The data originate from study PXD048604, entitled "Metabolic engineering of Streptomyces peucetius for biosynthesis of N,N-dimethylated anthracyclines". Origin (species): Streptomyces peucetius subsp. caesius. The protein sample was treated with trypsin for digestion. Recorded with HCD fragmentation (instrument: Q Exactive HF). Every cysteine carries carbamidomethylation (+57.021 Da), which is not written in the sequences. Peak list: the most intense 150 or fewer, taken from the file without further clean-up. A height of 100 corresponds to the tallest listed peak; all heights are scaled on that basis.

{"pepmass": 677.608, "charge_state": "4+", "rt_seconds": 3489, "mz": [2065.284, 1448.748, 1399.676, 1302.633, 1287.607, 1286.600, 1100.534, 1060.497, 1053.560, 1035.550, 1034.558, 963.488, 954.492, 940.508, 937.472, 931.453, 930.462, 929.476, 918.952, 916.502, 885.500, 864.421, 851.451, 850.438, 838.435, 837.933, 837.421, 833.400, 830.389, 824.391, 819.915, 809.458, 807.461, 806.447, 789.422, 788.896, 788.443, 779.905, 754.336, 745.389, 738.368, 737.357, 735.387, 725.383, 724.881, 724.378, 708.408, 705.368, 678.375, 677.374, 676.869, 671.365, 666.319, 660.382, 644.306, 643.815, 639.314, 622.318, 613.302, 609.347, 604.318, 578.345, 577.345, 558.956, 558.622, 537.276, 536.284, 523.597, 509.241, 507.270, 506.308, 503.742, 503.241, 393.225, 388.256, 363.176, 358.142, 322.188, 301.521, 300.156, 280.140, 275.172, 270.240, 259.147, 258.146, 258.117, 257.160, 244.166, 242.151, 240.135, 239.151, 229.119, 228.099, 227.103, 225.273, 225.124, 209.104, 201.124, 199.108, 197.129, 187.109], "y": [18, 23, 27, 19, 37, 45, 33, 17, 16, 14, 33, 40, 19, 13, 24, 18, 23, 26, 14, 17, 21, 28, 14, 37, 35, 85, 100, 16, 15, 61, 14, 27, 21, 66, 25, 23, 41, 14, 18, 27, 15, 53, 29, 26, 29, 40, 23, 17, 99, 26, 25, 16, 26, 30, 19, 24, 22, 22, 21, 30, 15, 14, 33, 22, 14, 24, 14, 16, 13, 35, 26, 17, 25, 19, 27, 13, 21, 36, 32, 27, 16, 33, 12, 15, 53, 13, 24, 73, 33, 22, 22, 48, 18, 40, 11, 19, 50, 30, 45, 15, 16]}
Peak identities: y2 = 275.172, y3 = 388.256, y6 = 745.389, y12²⁺ = 724.378, y13²⁺ = 788.896, y14²⁺ = 837.421, y14³⁺ = 558.622, b5 = 506.308, b6 = 577.345, b8 = 806.447, b10 = 1034.558, y2-H2O = 257.160, y2-NH3 = 258.146, y13-H2O²⁺ = 779.905, b7-H2O = 660.382, b8-H2O = 788.443, b8-NH3 = 789.422, b12-NH3²⁺ = 622.318, AHA internal = 280.140, IAH internal = 322.188, PME internal = 358.142, IAHA internal = 393.225, y2-NH3 isotope = 259.147, y14³⁺ isotope = 558.956, b6 isotope = 578.345, y12²⁺ isotope = 724.881, y12²⁺ 2nd isotope = 725.383
Sequences that fit:
#1 ALIAHATQIDPEGGWFRVPMEIQK (confidence 90%)
PTMs: none
Molecular formula: C123H191N33O34S
Calculated mass: 2706.3952 Da
Explained intensity: 30%
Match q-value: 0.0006
Protein's organism: Streptomyces peucetius
Precursor neutral mass: 2706.403 Da